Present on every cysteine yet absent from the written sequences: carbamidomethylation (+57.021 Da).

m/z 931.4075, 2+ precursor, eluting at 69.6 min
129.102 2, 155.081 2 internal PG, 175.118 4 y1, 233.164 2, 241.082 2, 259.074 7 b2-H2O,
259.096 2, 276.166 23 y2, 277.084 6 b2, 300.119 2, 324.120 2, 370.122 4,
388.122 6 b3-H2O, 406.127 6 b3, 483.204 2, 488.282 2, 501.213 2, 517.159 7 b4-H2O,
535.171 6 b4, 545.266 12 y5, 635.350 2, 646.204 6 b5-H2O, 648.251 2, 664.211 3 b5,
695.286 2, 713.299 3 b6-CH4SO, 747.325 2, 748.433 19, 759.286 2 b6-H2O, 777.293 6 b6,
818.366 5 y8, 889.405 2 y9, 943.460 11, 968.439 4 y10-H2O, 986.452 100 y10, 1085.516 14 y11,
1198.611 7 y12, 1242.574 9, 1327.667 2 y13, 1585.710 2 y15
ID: EM[+15.9949]EEELVPAGSEPGDTR
Estimated probability: 0.99
Alternatives: -
Elemental formula: C75H120N20O33S
Calculated mass: 1860.8047 Da
Precursor error: -2.3 ppm
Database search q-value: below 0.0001
Neutral mass: 1860.800 Da

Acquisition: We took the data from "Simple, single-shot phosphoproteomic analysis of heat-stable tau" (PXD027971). The study covers Macaca mulatta and Rattus norvegicus. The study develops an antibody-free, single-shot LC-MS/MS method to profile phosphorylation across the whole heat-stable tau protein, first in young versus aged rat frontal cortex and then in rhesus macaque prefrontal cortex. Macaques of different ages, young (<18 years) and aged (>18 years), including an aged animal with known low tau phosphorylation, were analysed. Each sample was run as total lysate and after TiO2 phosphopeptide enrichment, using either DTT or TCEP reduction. Recorded for this sample: material: dorsolateral prefrontal cortex; time: 15.5 years of age; age group: young; extract: heat-stable fraction, total lysate (unenriched). Protease for the digest: trypsin. MS instrument: Q Exactive.